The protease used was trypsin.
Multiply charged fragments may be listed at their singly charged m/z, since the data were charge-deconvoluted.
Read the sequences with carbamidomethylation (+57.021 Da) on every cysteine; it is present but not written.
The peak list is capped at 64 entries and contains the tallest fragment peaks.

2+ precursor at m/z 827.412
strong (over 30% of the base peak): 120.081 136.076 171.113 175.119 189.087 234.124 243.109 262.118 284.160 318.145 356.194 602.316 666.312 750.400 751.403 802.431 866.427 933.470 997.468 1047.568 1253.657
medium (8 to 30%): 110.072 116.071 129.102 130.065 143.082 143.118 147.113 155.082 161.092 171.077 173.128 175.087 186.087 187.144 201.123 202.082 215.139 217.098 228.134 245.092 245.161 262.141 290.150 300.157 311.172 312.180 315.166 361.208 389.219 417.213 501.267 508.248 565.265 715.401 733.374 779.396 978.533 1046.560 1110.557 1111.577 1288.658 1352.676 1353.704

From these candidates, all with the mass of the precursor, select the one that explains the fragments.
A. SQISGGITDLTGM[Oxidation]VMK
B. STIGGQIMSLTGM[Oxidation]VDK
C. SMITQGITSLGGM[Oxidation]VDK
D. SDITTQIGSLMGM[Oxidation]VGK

B fits best. Matched b and y fragment ions: 1 for A, 12 for B, 5 for C and 1 for D.

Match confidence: almost certain, 99%
Explained peaks:
* 147.113 = y(1)
* 262.141 = y(2)
* 361.208 = y(3)
* 508.248 = y(4)
* 565.265 = y(5)
* 666.312 = y(6)
* 779.396 = y(7)
* 866.427 = y(8)
* 997.468 = y(9)
* 1110.557 = y(10)
* 733.374 = y(14)++
* 189.087 = b(2)
* 129.102 = y(1)-H2O
* 501.267 = y(5)-CH4SO
* 602.316 = y(6)-CH4SO
* 715.401 = y(7)-CH4SO
* 802.431 = y(8)-CH4SO
* 933.470 = y(9)-CH4SO
* 1046.560 = y(10)-CH4SO
* 1288.658 = y(13)-CH4SO
* 171.077 = b(2)-H2O
* 284.160 = b(3)-H2O
* 161.092 = a(2)
* 228.134 = int(IGG)
* 243.109 = int(GGQ)
* 356.194 = int(IGGQ)